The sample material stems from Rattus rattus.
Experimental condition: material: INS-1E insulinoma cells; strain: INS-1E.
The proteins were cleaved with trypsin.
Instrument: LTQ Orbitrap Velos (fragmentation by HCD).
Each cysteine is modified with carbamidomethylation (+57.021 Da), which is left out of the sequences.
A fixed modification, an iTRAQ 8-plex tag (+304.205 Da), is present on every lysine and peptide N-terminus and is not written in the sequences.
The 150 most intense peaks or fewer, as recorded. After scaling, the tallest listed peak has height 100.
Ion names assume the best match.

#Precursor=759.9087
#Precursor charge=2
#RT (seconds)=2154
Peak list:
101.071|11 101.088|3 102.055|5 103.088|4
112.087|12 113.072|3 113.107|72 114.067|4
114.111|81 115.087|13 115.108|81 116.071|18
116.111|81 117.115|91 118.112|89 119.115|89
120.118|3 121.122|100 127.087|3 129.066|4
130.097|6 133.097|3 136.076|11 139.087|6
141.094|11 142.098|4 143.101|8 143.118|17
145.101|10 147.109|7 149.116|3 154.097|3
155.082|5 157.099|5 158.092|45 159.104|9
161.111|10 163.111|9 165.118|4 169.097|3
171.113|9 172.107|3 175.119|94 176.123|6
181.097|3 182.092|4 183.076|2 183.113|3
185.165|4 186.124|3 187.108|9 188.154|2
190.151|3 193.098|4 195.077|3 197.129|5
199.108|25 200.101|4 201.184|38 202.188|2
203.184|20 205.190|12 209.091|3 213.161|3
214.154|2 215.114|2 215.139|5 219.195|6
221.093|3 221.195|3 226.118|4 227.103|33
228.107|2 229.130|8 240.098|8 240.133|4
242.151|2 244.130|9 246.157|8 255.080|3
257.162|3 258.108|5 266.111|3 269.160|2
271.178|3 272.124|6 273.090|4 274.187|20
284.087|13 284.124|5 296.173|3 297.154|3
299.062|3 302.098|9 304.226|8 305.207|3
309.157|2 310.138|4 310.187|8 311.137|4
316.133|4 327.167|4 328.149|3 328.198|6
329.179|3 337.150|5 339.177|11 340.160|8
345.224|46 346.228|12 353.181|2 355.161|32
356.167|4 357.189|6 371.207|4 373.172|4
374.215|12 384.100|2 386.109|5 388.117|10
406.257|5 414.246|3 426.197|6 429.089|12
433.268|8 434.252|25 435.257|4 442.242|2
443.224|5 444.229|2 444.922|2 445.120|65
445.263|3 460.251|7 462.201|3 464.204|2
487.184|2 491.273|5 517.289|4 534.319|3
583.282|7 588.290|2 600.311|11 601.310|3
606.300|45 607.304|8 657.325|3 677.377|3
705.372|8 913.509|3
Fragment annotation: reporter ion (121.122), y1 (175.119), reporter ion (117.115), reporter ion (119.115), reporter ion (118.112), reporter ion (116.111), reporter ion (115.108), reporter ion (114.111), reporter ion (113.107), b3 (606.300), y1-NH3 (158.092), internal-PEQ (355.161), b1 (434.252), imm. R-NH3 (112.087), y3 (374.215), y5 (600.311), imm. Q (101.071), b4 (705.372), y2-NH3 (229.130), b3 M+1 (607.304), y2 (246.157), y5-NH3 (583.282), y3-NH3 (357.189), y1 M+1 (176.123), internal-PEQA (426.197), internal-GDV (272.124), internal-PEQ-H2O (337.150), imm. E (102.055), b2 (491.273), a1 (406.257), internal-PEQ M+1 (356.167), internal-TPE-H2O (310.138), b1 M+1 (435.257), cleaved tag (305.207), a4 (677.377), reporter ion (120.118), internal-TPE (328.149), y8 (913.509), y5 M+1 (601.310), b3-H2O (588.290)
Proposed sequence: EGDVLTPEQAR
Match confidence: confident
Formula: C57[13C]7H107N18[15N]O23
Cleavages seen: 8 of 10
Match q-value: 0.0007
Protein match: Ribosome assembly factor mrt4 (Mrto4, A6ITL7)
Precursor neutral mass: 1517.803 Da
Stretches of unproven order: L5-T6, P7-E8